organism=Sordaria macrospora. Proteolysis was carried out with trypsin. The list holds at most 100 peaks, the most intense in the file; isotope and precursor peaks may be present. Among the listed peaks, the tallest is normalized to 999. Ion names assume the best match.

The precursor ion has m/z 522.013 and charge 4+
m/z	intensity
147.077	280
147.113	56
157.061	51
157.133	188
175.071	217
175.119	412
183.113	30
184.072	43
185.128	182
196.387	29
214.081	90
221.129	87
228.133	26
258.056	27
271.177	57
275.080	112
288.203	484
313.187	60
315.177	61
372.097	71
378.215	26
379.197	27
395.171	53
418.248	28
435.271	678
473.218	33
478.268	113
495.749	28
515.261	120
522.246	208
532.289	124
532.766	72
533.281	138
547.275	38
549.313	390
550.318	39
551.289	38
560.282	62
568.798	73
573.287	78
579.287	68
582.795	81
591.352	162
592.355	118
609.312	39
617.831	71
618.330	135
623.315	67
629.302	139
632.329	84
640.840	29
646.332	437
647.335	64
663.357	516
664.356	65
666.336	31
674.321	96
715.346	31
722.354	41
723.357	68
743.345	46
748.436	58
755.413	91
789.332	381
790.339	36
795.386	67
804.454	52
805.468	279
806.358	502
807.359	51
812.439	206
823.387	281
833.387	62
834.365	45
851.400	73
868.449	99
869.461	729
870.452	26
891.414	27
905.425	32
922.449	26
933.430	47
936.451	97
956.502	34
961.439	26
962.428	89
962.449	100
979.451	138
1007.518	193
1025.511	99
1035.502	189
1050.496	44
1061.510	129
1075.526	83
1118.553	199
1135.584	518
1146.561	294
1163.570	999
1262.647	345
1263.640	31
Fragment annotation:
175.119  y1 +R
288.203  y2 +L
435.271  y3 +F
549.313  y4 +N
663.357  y5 +N
823.387  y6 +C(+57.02)
922.449  y7 +V
185.128  b2 +LA
313.187  b3 +Q
579.287  b5 +EH
936.451  b8 +KDN
1163.570  b11 +VGA
1262.647  b12 +V
271.177  y2-NH3
418.248  y3-NH3
532.289  y4-NH3
646.332  y5-NH3
806.358  y6-NH3
905.425  y7-NH3
1146.561  b11-NH3
573.287  b11-H2O^2
623.315  b12-NH3^2
157.133  a2
551.289  a5
1135.584  a11
228.133  internal VGA
275.080  internal C(+57.02)N
550.318  y4 isotope
647.335  y5-NH3 isotope
664.356  y5 isotope
807.359  y6-NH3 isotope
1263.640  b12 isotope
Peptide: LAQEHKDNVGAVC(+57.02)NNFLR (99%)
Theoretical neutral mass: 2084.0222 Da; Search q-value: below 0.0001